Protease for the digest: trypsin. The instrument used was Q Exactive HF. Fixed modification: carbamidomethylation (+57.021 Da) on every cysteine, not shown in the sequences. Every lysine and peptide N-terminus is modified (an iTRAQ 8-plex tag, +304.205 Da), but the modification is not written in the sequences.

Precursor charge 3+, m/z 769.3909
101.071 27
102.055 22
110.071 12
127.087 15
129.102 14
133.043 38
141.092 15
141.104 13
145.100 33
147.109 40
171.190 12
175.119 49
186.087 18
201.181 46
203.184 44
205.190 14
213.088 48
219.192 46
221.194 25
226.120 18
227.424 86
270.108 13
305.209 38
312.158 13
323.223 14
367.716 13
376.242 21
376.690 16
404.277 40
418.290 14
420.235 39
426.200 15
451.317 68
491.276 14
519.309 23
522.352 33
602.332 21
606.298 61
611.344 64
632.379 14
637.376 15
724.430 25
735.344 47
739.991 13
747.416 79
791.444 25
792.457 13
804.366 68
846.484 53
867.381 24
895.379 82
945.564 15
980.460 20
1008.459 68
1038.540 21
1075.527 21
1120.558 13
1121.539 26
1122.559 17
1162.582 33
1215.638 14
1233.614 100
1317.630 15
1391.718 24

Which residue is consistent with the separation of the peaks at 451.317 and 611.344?
They sit 160.027 apart, and that matches cysteine (C) with carbamidomethylation (residue mass 160.031).

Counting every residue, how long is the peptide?
Residue count: 14.

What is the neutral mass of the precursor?
2305.151 Da [(m/z − 1.00728) × 3].

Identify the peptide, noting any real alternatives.
DADECLLFGQEICK (0.99)

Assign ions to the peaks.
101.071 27 imm. Q
102.055 22 imm. E
110.071 12 n/a
127.087 15 n/a
129.102 14 n/a
133.043 38 imm. C(cam)
141.092 15 n/a
141.104 13 n/a
145.100 33 n/a
147.109 40 n/a
171.190 12 n/a
175.119 49 n/a
186.087 18 n/a
201.181 46 n/a
203.184 44 n/a
205.190 14 n/a
213.088 48 n/a
219.192 46 n/a
221.194 25 n/a
226.120 18 n/a
227.424 86 n/a
270.108 13 n/a
305.209 38 whole tag
312.158 13 n/a
323.223 14 n/a
367.716 13 n/a
376.242 21 n/a
376.690 16 n/a
404.277 40 n/a
418.290 14 n/a
420.235 39 b1
426.200 15 n/a
451.317 68 y1
491.276 14 b2
519.309 23 n/a
522.352 33 n/a
602.332 21 n/a
606.298 61 b3
611.344 64 y2
632.379 14 n/a
637.376 15 n/a
724.430 25 y3
735.344 47 b4
739.991 13 n/a
747.416 79 n/a
791.444 25 n/a
792.457 13 n/a
804.366 68 n/a
846.484 53 n/a
867.381 24 a5
895.379 82 b5
945.564 15 n/a
980.460 20 a6
1008.459 68 b6
1038.540 21 y6
1075.527 21 n/a
1120.558 13 n/a
1121.539 26 b7
1122.559 17 n/a
1162.582 33 n/a
1215.638 14 n/a
1233.614 100 n/a
1317.630 15 n/a
1391.718 24 n/a

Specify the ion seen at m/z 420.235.
The peak at m/z 420.235 is the ion b1, which here means the first residue (D), charge 1+.

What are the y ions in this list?
y1, y2, y3 and y6.